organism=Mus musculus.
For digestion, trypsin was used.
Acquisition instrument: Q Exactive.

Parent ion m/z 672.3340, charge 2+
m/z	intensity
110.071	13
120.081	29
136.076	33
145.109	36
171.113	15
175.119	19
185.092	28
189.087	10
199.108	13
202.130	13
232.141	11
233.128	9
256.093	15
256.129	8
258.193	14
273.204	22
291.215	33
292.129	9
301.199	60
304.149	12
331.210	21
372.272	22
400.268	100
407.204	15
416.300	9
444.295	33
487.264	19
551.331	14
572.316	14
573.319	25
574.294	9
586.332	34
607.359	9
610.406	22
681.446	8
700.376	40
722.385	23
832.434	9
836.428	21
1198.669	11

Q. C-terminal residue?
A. The residue is serine (S).

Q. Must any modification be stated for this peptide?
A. Yes, an iTRAQ 4-plex tag on the N-terminus.

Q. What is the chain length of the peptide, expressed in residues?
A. 11 residues.

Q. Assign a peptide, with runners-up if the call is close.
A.
1) (itraq4)-SVLYDNFGPTS - very strong, 99%

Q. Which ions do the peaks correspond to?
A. 120.081 [imm. F], 136.076 [imm. Y], 145.109 [intact tag], 189.087 [y2-H2O], 232.141 [b1], 256.129 [internal-GPT], 304.149 [y3], 331.210 [b2], 416.300 [a3], 444.295 [b3], 607.359 [b4], 722.385 [b5], 836.428 [b6]

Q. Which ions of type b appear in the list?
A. b1, b2, b3, b4, b5 and b6.